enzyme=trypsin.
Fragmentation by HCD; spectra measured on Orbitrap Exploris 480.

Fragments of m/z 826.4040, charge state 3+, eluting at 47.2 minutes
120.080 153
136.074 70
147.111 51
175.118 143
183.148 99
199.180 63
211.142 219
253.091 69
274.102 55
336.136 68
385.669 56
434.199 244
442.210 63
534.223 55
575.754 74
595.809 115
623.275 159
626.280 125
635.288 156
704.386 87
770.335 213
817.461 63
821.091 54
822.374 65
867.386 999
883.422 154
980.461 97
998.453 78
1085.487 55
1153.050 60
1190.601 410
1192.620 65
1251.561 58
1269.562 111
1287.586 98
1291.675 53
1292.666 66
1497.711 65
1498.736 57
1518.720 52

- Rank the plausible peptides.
  HDLQEFIDSTTPLIPVHDEDR, probability 0.99

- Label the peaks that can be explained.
  y7: 867.39
y10: 1190.60
y7^2+: 434.20
int. PL: 211.14
b6: 770.34
b5: 623.28
b11-H2O^2+: 635.29
b7: 883.42
imm F: 120.08
y1: 175.12
y10^2+: 595.81
b11-H2O: 1269.56
int. PL-CO: 183.15
b11: 1287.59
y8: 980.46
b8: 998.45
b2: 253.09
y5^2+: 336.14
b13: 1497.71
b7^2+: 442.21
y6^2+: 385.67
b9: 1085.49
y4: 534.22
y11: 1291.68

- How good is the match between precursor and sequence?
  We calculate m/z 826.4030, so the error is +1.3 ppm.